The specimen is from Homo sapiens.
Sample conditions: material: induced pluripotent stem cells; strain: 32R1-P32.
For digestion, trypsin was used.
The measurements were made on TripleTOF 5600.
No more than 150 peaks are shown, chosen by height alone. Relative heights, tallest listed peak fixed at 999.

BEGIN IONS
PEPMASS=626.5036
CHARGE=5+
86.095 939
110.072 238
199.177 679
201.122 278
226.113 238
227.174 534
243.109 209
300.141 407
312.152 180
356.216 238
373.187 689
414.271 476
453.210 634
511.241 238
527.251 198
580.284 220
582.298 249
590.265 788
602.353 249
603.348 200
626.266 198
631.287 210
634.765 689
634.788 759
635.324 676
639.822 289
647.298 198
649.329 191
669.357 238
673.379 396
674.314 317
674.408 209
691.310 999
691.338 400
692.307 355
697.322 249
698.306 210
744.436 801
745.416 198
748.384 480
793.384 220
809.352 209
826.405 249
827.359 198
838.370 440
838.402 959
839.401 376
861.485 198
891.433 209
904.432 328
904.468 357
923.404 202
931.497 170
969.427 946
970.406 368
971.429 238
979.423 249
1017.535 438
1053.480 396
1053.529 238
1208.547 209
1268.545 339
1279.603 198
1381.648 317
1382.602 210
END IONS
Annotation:
453.21	y3+ +YDR
590.27	y4+ +H
691.31	y5+ +T
838.37	y6+ +F
969.43	y7+ +M
1268.55	y10+ +GNQ
634.79	y10++
1381.65	y11+ +L
227.17	b2+ +LL
356.22	b3+ +E
1053.53	b9+
639.82	b11++ +PQ
199.18	a2+
86.10	imm L/I
110.07	imm H
692.31	y5+ isotope
First choice: LLEMNLMHAPQVADAILGNQMFTHYDR
Conf.: 90%
Modifications: none
Mass error: -7.2 ppm
Share of listed intensity explained: 36%
Organism: Homo sapiens
Precursor neutral mass: 3127.482 Da